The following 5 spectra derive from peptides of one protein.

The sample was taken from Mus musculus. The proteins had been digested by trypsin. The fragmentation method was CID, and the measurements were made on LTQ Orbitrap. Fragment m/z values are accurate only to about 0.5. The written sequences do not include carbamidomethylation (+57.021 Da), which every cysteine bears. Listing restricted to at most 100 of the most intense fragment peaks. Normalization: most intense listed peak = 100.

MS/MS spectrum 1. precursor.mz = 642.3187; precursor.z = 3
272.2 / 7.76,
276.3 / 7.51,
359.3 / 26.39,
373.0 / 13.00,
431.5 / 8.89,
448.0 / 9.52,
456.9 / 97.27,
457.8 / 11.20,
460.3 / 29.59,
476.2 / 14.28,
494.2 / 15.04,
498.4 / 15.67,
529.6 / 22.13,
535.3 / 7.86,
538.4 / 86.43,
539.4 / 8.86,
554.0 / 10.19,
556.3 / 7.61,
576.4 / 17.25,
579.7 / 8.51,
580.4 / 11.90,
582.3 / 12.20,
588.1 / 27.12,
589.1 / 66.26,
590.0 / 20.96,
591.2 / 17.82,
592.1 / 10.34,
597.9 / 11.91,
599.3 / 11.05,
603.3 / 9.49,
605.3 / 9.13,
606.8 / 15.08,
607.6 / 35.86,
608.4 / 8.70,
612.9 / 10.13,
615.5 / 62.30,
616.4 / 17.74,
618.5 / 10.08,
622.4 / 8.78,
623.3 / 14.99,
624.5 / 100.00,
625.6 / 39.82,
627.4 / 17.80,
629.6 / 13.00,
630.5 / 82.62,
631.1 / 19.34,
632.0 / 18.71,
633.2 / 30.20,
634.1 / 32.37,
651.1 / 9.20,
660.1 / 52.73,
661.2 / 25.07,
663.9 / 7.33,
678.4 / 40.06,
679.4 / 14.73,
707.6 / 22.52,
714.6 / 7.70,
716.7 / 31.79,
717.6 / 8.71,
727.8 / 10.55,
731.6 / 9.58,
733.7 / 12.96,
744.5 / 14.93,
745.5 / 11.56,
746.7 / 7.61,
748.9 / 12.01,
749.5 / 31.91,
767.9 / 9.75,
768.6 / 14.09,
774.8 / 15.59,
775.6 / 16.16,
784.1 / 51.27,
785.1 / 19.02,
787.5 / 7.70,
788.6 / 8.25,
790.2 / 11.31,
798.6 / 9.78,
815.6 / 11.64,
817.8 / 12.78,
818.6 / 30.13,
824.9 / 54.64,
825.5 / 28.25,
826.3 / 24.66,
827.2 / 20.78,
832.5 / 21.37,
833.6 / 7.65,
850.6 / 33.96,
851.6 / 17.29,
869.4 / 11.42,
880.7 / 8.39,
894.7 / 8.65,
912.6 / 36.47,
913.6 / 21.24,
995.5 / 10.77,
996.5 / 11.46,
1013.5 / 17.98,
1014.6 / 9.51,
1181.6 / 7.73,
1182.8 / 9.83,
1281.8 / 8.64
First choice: GSEGYLAATYPAVGQTSPR
How sure: 0.99
Runners-up: none found
Peak identities: y2 at 272.2, y3 at 359.3, y7++ at 373.0, y9++ at 456.9, y4 at 460.3, b5-H2O at 476.2, b5 at 494.2, y10++ at 538.4, y11++ at 589.1, b6 at 607.6, y12++ at 624.5, y6-H2O at 627.4, y13++ at 660.1, b7 at 678.4, b7 M+1 at 679.4, y14++ at 716.7, b15++ at 733.7, y7 at 744.5, b8 at 749.5, b16++ at 784.1, y8 at 815.6, b17-H2O++ at 818.6, b9 at 850.6, b9 M+1 at 851.6, y9 at 912.6, y9 M+1 at 913.6, b10 at 1013.5, b10 M+1 at 1014.6, b12 at 1181.6

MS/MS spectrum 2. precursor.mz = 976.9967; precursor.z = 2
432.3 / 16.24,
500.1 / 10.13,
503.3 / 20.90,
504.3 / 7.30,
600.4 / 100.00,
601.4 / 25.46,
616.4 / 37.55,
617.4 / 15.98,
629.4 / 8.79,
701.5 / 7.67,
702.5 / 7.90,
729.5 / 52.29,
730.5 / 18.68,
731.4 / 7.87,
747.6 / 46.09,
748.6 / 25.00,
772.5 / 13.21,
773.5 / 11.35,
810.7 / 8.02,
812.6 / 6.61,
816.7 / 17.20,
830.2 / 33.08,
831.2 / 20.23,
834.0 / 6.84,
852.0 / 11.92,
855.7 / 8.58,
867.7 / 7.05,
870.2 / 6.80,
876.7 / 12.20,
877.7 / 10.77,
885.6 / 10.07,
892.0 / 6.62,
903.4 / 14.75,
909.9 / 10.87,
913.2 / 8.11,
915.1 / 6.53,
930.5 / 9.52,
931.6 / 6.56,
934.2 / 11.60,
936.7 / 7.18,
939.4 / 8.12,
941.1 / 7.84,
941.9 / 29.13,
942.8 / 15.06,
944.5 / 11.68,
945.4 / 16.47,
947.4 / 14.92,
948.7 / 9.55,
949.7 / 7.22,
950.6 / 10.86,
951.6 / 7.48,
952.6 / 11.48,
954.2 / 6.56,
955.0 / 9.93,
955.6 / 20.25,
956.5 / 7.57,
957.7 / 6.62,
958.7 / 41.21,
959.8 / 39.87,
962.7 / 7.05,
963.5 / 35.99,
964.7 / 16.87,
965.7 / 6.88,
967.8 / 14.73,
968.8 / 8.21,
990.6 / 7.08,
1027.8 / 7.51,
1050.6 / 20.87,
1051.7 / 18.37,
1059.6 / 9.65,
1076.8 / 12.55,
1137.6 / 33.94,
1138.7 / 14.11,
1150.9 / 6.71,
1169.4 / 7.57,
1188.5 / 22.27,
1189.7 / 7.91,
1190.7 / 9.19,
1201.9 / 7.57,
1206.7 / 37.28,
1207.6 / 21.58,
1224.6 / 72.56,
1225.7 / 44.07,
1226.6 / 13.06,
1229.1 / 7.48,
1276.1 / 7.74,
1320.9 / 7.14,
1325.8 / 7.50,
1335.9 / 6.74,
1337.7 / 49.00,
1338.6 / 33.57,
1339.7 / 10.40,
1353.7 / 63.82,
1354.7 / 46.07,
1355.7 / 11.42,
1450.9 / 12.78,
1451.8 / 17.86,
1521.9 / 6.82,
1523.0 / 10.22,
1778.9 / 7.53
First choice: FFHAIISSSSEFPSQLR
How sure: 0.99
Runners-up: none found
Peak identities: b3 at 432.3, b4 or y4 at 503.3, y5 at 600.4, y5 M+1 at 601.4, b5 at 616.4, b5 M+1 at 617.4, a6 at 701.5, b6 at 729.5, b6 M+1 at 730.5, y6 at 747.6, y6 M+1 at 748.6, y15++ at 830.2, b8-H2O at 885.6, b8 or y16++ at 903.4, a9 at 962.7, y8 at 963.5, y8 M+1 at 964.7, b9 at 990.6, y9 at 1050.6, b10-H2O at 1059.6, y10 at 1137.6, y10 M+1 at 1138.7, b11 at 1206.7, y11 at 1224.6, y11 M+1 at 1225.7, y12 at 1337.7, y12 M+1 at 1338.6, b12 at 1353.7, b12 M+1 at 1354.7, y13 at 1450.9, y14 at 1521.9, b16 at 1778.9

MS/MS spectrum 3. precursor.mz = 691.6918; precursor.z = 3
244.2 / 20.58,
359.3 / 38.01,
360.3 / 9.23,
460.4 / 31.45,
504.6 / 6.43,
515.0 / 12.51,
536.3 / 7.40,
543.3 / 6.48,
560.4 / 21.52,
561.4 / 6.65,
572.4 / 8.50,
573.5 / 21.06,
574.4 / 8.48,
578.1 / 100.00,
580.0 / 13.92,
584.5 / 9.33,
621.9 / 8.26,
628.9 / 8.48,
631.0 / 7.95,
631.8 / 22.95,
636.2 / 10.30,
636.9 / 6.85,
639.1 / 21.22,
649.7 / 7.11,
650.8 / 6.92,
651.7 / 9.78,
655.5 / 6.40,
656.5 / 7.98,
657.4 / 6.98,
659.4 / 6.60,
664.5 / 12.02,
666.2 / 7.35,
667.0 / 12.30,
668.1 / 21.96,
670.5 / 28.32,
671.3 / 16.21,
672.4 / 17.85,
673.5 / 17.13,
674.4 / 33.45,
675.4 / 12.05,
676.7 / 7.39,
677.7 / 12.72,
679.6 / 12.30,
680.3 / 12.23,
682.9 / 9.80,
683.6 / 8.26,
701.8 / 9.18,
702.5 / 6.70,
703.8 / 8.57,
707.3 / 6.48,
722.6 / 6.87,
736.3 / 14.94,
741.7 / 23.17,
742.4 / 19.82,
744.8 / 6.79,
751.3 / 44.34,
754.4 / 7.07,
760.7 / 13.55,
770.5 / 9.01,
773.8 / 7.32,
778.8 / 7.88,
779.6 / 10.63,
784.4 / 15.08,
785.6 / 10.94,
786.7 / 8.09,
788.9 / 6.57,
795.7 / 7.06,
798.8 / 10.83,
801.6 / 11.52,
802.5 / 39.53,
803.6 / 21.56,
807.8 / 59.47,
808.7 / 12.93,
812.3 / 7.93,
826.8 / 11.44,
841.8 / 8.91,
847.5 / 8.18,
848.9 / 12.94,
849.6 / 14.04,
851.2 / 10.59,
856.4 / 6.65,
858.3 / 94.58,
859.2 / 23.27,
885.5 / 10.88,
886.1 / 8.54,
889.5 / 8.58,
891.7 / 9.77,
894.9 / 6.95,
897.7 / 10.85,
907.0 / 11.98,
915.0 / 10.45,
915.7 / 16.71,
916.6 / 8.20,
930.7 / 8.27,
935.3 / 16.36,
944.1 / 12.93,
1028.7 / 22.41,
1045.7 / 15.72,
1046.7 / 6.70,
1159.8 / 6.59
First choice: VSVSESNVLLDEEVLTDPK
How sure: 0.99
Runners-up: none found
Peak identities: y2 at 244.2, y3 at 359.3, y3 M+1 at 360.3, y4 at 460.4, y5 at 573.5, y5 M+1 at 574.4, y10++ at 580.0, y6-NH3 at 655.5, b14++ at 751.3, y7 at 801.6, b8 at 802.5, b8 M+1 at 803.6, b15++ at 807.8, y15++ at 851.2, b16++ at 858.3, y16++ at 894.9, b9 or b17++ at 915.7, y8 at 930.7, y17++ at 944.1, b10 at 1028.7, y9 at 1045.7, y9 M+1 at 1046.7

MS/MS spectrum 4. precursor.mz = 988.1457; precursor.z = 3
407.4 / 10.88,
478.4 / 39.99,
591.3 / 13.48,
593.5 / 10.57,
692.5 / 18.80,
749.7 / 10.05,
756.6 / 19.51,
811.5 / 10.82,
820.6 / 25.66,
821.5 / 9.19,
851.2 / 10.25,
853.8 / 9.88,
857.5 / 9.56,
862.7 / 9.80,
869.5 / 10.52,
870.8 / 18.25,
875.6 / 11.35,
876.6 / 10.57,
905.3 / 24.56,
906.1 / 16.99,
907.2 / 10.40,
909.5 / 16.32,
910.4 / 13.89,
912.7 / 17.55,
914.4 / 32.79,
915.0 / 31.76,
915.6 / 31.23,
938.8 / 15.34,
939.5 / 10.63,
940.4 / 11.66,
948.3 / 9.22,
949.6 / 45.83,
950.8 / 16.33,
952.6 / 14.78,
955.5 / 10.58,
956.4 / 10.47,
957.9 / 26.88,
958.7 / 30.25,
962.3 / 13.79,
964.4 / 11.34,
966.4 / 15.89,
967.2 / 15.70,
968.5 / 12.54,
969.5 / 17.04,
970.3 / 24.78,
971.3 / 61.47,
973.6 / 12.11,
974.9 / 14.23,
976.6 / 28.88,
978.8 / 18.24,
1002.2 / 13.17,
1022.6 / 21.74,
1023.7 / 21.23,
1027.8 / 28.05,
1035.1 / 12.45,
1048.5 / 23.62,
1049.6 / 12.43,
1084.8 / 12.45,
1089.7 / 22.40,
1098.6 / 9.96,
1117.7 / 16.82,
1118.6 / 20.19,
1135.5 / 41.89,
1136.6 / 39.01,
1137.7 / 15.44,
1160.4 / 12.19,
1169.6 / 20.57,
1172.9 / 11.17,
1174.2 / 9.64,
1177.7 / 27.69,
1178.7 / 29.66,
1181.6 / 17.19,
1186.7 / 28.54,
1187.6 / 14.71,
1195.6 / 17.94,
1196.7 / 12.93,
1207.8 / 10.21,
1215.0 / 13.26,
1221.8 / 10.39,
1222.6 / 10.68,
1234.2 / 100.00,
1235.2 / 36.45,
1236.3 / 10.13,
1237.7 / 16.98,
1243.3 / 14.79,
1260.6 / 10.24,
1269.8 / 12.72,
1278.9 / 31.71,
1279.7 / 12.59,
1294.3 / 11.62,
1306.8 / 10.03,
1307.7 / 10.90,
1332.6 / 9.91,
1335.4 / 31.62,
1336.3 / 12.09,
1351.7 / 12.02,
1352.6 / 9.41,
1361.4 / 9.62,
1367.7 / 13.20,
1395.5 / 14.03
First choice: FFDSQGQVLLSDSNTQFVEQTIAIM(ox)K
How sure: 0.90
Runners-up: none found
Peak identities: y3 at 407.4, y4 at 478.4, y5 at 591.3, y6 at 692.5, y7 at 820.6, y7 M+1 at 821.5, b8 at 909.5, y16++ at 914.4, y8 at 949.6, y8 M+1 at 950.8, y17++ at 971.3, b9 at 1022.6, y18++ at 1027.8, y9 at 1048.5, y9 M+1 at 1049.6, b10-NH3 at 1118.6, y21++ at 1169.6, y10-H2O or b21-H2O++ at 1177.7, y10-NH3 at 1178.7, b21++ at 1186.7, b11 at 1222.6, b22++ at 1243.3, b23++ at 1278.9, y11-NH3 at 1306.8, b24++ at 1335.4

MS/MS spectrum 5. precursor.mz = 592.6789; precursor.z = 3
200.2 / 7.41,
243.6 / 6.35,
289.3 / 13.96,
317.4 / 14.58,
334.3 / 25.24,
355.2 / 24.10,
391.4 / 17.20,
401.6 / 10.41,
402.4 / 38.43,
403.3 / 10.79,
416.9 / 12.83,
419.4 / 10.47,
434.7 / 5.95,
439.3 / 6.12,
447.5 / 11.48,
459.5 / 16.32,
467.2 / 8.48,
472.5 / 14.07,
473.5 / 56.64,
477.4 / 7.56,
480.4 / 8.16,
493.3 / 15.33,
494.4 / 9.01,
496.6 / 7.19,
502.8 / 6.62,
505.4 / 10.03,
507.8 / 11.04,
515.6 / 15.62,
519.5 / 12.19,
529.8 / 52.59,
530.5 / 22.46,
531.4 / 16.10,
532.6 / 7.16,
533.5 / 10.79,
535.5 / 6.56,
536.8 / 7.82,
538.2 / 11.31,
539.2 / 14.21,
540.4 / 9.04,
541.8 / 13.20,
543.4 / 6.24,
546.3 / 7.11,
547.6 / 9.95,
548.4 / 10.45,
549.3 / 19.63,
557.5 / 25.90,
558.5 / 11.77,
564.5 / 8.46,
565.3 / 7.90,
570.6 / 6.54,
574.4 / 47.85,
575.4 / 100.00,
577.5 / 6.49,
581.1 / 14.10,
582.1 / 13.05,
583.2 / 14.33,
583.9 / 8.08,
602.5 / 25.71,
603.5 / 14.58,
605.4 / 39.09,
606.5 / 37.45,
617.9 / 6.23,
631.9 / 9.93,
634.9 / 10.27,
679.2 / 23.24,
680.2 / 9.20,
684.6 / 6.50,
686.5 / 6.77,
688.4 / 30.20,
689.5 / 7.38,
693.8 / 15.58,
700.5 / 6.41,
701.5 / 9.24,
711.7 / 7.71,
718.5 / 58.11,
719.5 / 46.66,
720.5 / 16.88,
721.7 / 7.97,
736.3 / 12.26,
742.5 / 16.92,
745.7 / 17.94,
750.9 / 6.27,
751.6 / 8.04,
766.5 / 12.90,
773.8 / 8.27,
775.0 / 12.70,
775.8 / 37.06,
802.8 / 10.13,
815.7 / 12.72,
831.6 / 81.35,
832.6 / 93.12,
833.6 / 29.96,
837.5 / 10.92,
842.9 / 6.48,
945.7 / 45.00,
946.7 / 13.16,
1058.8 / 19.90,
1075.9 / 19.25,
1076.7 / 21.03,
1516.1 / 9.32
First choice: NLYLSQLIILDTLEK
How sure: 0.99
Runners-up: none found
Peak identities: a2 at 200.2, b3 at 391.4, y9++ or b9++ at 529.8, b5-NH3 at 574.4, b10-H2O++ at 577.5, y5 at 605.4, y12-H2O++ at 684.6, y12++ at 693.8, y6-H2O at 700.5, b6-H2O or y6-NH3 at 701.5, y6 at 718.5, y13++ at 775.0, b14++ at 815.7, y7 or y14++ at 831.6, b7 at 832.6, b7 M+1 at 833.6, b8 at 945.7, b8 M+1 at 946.7, b9 at 1058.8

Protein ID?
Neurofibromin (Nf1, Q04690).